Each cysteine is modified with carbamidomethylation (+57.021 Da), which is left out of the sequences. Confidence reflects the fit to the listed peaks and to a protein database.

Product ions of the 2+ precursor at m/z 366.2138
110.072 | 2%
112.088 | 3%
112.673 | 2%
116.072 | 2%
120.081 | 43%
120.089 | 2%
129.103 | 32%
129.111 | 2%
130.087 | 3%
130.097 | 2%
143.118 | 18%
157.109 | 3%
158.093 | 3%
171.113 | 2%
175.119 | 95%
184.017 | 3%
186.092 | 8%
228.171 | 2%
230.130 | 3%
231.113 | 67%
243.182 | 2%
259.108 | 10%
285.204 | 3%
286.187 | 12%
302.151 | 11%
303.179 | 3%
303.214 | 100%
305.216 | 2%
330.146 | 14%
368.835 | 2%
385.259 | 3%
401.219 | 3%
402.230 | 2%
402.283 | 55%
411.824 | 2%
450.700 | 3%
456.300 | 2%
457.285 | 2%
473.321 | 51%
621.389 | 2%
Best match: [-17.0265]-QFAVKR
Conf.: 0.95
Modifications: cyclisation to pyroglutamate on the N-terminus
Calculated mass: 730.4126 Da
Share of listed intensity explained: 85%
Precursor neutral mass: 730.413 Da
Order not fixed by the main ion series: Q1-F2
Interpreted peaks: 112.088 -> imm. R-NH3; 120.081 -> imm. F; 143.118 -> int AV-CO; 157.109 -> y1-H2O; 158.093 -> y1-NH3; 171.113 -> int AV; 175.119 -> y1; 228.171 -> int VK; 231.113 -> a2; 259.108 -> b2; 285.204 -> y2-H2O; 286.187 -> y2-NH3; 302.151 -> a3; 303.214 -> y2; 330.146 -> b3; 385.259 -> y3-NH3; 402.283 -> y3; 473.321 -> y4

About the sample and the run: The sample material stems from Homo sapiens. Note that fragmentation was by HCD.